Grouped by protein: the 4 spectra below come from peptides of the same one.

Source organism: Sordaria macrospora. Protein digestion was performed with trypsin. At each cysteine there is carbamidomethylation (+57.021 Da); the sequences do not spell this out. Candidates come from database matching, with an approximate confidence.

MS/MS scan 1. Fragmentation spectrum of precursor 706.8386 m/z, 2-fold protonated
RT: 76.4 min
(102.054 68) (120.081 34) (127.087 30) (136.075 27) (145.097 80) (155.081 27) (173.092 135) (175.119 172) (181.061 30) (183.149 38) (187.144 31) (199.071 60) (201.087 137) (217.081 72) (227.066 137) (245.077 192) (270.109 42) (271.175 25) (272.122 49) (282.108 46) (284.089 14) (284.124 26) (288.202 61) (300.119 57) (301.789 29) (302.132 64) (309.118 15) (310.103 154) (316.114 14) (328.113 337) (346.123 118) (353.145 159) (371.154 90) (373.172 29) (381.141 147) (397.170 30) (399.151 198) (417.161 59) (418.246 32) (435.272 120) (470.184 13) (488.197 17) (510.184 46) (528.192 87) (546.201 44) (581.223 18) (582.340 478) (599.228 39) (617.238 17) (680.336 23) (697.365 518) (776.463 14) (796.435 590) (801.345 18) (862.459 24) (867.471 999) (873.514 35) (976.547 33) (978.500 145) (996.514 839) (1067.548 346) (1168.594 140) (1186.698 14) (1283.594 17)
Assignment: EDTAEAVDFFLR (99%)
Identified fragments: a1 at 102.05, imm. F at 120.08, int. TA-CO at 145.10, int. TA-H2O at 155.08, int. TA at 173.09, y1 at 175.12, int. AE at 201.09, a2 at 217.08, b2-H2O at 227.07, b2 at 245.08, y2-NH3 at 271.18, int. AEA at 272.12, int. TAE-H2O at 284.12, y2 at 288.20, int. TAE at 302.13, b3-H2O at 328.11, b3 at 346.12, int. TAEA at 373.17, b4-H2O at 399.15, b4 at 417.16, y3-NH3 at 418.25, y3 at 435.27, b5-H2O at 528.19, b5 at 546.20, y4 at 582.34, b6-H2O at 599.23, b6 at 617.24, y5-NH3 at 680.34, y5 at 697.37, y6 at 796.44, y7 at 867.47, y8-H2O at 978.50, y8 at 996.51, y9 at 1067.55, y10 at 1168.59

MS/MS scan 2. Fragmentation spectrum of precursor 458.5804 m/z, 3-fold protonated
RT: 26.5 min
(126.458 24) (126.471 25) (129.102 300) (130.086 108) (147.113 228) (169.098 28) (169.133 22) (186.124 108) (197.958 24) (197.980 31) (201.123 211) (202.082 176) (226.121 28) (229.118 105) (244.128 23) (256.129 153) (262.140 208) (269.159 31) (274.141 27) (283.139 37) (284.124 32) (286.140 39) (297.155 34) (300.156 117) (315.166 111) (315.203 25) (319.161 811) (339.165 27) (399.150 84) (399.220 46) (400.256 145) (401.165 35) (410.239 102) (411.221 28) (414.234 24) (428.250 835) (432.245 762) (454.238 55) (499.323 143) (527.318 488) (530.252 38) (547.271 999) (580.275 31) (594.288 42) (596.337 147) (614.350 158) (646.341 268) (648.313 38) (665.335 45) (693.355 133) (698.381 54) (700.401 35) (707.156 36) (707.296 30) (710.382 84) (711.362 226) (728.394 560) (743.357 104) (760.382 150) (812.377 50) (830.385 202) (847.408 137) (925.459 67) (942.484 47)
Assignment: KGELVSNVDIGDK (99%)
Identified fragments: y1-H2O at 129.10, y1-NH3 at 130.09, y1 at 147.11, b2-NH3 at 169.10, b2 at 186.12, int. DI-CO at 201.12, int. SN at 202.08, int. DI at 229.12, y2-H2O at 244.13, y2 at 262.14, y5(2+) at 274.14, int. DIG at 286.14, b3-H2O at 297.16, int. GEL at 300.16, b3 at 315.17, y3 at 319.16, int. GELV at 399.22, a4 at 400.26, int. DIGD at 401.17, b4-H2O at 410.24, b4-NH3 at 411.22, b8(2+) at 414.23, b4 at 428.25, y4 at 432.25, a5 at 499.32, b5 at 527.32, y5 at 547.27, b6-H2O at 596.34, b6 at 614.35, y6 at 646.34, a7 at 700.40, b7-H2O at 710.38, b7-NH3 at 711.36, b7 at 728.39, y7-NH3 at 743.36, y7 at 760.38, y8-NH3 at 830.39, y8 at 847.41, b9-NH3 at 925.46, b9 at 942.48

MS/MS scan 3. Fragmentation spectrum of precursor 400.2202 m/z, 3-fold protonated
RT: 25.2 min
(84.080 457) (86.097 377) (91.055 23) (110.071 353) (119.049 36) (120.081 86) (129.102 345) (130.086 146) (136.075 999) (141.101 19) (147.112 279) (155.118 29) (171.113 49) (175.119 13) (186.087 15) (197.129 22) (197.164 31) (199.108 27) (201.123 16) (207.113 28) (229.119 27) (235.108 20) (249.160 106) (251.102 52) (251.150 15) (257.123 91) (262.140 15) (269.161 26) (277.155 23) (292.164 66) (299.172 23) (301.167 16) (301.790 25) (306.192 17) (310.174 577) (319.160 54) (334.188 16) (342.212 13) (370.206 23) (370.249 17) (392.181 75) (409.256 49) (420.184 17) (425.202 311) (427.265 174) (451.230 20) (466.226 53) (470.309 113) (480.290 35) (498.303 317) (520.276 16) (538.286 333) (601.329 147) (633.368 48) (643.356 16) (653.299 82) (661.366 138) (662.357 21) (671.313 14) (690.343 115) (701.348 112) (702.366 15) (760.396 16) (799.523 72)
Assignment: KLGAGAYIDYK (99%)
Identified fragments: imm. K-NH3 at 84.08, imm. L/I at 86.10, y1-H2O at 129.10, y1-NH3 at 130.09, imm. Y at 136.08, b3-H2O(2+) at 141.10, y1 at 147.11, int. LG at 171.11, int. GAG at 186.09, int. ID-CO at 201.12, int. AY-CO at 207.11, int. ID at 229.12, int. AY at 235.11, int. YI-CO at 249.16, int. GAGA at 257.12, int. YI at 277.16, y2-H2O at 292.16, int. LGAG at 299.17, y2 at 310.17, int. YID at 392.18, b5-H2O at 409.26, y3 at 425.20, b5 at 427.27, a6 at 470.31, b6-H2O at 480.29, b6 at 498.30, y4-H2O at 520.28, y4 at 538.29, a7 at 633.37, b7-H2O at 643.36, b7 at 661.37, y5 at 701.35

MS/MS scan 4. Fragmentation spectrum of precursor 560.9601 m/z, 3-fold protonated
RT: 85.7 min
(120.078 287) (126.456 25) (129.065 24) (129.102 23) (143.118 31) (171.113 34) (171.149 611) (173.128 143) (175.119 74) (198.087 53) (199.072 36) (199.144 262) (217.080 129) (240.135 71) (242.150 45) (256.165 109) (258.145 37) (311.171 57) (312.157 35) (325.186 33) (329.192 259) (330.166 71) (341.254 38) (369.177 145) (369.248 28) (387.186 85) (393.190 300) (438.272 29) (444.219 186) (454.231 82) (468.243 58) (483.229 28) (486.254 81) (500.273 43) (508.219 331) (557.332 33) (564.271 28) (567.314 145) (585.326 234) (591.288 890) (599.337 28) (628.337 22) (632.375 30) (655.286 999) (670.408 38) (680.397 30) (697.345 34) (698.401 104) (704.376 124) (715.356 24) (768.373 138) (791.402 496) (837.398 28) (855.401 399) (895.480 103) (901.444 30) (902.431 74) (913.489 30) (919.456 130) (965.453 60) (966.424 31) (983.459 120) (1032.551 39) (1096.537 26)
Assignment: VVGLSEIQSIFDAM[Oxidation]R (99%)
Identified fragments: imm. F at 120.08, int. GL-CO at 143.12, int. GL at 171.11, a2 at 171.15, y1 at 175.12, int. SE-H2O at 199.07, b2 at 199.14, int. SE at 217.08, int. GLS-H2O at 240.14, int. IQ at 242.15, b3 at 256.17, int. GLS at 258.15, int. LSE-H2O at 312.16, y3-CH4SO at 329.19, int. LSE at 330.17, a4 at 341.25, b4 at 369.25, int. GLSE at 387.19, y3 at 393.19, b5-H2O at 438.27, y4-CH4SO at 444.22, y8-H2O(2+) at 483.23, y4 at 508.22, a6 at 557.33, b6-H2O at 567.31, b6 at 585.33, y5-CH4SO at 591.29, y5 at 655.29, a7 at 670.41, b7-H2O at 680.40, b7 at 698.40, y6 at 768.37, y14(2+) at 791.40, y7-H2O at 837.40, y7 at 855.40, b9-H2O at 895.48, b9 at 913.49, y8-CH4SO at 919.46, y8-H2O at 965.45, y8-NH3 at 966.42, y8 at 983.46, y9-CH4SO at 1032.55, y9 at 1096.54

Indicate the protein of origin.
alcohol dehydrogenase (SMACR_05994, A0A8S8ZUQ5).

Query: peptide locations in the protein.
KGELVSNVDIGDK (79-91), KLGAGAYIDYK (216-226), EDTAEAVDFFLR (305-316), VVGLSEIQSIFDAMR (325-339).

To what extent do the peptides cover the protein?
14% of the protein: 51 of 353 residues.